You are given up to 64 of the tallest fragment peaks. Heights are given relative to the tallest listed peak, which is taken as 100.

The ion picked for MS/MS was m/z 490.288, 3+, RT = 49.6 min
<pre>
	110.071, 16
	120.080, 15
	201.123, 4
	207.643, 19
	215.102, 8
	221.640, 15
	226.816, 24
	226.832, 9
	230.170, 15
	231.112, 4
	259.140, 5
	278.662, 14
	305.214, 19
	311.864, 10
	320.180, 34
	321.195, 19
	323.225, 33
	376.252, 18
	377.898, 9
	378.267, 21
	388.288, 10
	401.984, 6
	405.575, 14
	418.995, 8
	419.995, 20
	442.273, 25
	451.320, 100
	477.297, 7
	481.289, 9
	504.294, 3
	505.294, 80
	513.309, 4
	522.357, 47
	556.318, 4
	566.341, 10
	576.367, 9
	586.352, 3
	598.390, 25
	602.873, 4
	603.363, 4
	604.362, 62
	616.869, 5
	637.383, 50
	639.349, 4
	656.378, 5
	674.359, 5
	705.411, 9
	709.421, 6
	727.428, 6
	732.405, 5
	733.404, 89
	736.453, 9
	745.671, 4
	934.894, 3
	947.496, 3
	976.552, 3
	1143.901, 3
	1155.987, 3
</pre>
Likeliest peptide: [+304.2071]-AEVEVDAK[+304.2071]
Estimated probability: 99%
Chemical formula: C52[13C]14H111N11[15N]4O21
Matched intensity: 52%
Cleavages seen: 7 of 7
Observed mass: 1467.842 Da
Order not fixed by the main ion series: none
Peak annotations:
m/z 451.32: y1
m/z 733.40: b4
m/z 505.29: b2
m/z 604.36: b3
m/z 637.38: y3
m/z 522.36: y2
m/z 305.21: intact tag
m/z 376.25: b1
m/z 576.37: a3
m/z 736.45: y4
m/z 705.41: a4
m/z 215.10: internal VD
m/z 477.30: a2
m/z 586.35: b3-18
m/z 947.50: b6

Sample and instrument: Cleavage enzyme: trypsin. For these measurements the instrument was Orbitrap Fusion Lumos.